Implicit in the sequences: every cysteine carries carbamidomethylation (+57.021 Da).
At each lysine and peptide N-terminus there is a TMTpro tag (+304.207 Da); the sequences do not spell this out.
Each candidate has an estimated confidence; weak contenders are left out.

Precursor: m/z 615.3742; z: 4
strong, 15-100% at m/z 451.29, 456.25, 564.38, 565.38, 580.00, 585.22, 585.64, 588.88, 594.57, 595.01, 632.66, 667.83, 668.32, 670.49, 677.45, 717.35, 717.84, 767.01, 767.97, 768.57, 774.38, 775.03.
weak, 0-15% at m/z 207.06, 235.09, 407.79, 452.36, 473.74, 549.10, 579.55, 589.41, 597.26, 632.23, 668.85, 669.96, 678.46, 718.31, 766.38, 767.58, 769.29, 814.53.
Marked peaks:
y1 451.29
y2 564.38
y3 677.45
y4 814.53
b6++ 473.74
b9++ 667.83
b10++ 717.35
b11++ 774.38
b13+++ 595.01
b14+++ 632.66
y9+++ or y5++ 456.25
y1 iso1 452.36
y2 iso1 565.38
y3 iso1 678.46
Candidate sequences: {"RVLSGEFQIVNPHLLK": 0.99}
Modifications: only the fixed ones | Formula: C101[13C]14H190N26[15N]4O28 | Precursor mass error: -1.6 ppm | Explained intensity: 49% | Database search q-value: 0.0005 | Species: Homo sapiens | Precursor neutral mass: 2457.468 Da | Stretches of unproven order: R1-E6, F7-I9

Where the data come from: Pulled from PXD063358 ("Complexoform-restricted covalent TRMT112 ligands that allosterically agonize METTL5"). The sample material stems from Homo sapiens. Conditions of this sample: strain: Ramos; material: cells; extract: streptavidin enrichment of probe-labelled proteins (protein-directed ABPP); method: TMT multiplex, MS3, Orbitrap; multiplexed conditions: DMSO or competitors FWG-1A, FWG-1B, FWG-2A, FWG-2B (50 µM, 3 h) followed by alkyne probes FWG-3A, FWG-3B, FWG-4A, FWG-4B (10 µM, 1 h); fraction: 10. Enzyme: trypsin. The peptide ions were fragmented by CID. Expect fragment mass errors of up to 0.5 m/z.